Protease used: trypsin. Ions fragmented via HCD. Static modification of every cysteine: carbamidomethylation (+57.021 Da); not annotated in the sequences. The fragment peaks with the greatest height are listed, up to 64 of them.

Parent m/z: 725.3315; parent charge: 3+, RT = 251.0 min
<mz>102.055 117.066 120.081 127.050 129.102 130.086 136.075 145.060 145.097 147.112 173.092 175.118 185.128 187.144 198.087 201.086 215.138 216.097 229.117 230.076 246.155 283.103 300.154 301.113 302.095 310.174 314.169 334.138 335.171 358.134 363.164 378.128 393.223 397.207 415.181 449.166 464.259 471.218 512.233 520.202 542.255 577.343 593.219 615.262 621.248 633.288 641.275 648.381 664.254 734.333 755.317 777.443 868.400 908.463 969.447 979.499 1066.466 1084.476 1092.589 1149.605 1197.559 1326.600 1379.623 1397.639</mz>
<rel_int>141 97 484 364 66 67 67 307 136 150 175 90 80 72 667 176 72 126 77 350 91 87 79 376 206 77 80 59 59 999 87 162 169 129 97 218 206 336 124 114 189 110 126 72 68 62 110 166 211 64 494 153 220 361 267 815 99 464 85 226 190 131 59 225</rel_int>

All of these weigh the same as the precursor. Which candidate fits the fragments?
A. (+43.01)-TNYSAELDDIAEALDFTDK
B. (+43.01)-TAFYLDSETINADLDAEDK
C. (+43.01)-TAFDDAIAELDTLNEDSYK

The answer is C.

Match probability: 99%
Assignments:
Imm-E	102.06
a1	117.07
Imm-F	120.08
y1-H2O	129.10
y1-NH3	130.09
Imm-Y	136.08
b1	145.06
y1	147.11
int(AE-CO)	173.09
int(AI)	185.13
int(TL-CO)	187.14
b2-H2O	198.09
int(AE)	201.09
int(TL)	215.14
b2	216.10
int(LD)	229.12
int(DAI)	300.15
int(DDA)	302.10
y2	310.17
int(IAE)	314.17
int(AFD)	334.14
a3	335.17
b3	363.16
int(FDD)	378.13
y3	397.21
int(DDAI)	415.18
int(AFDD)	449.17
y4	512.23
b5	593.22
y5	641.28
b6	664.25
y6	755.32
y7	868.40
y8	969.45
y9-H2O	1066.47
y9	1084.48
y10	1197.56
y11	1326.60
y12-H2O	1379.62
y12	1397.64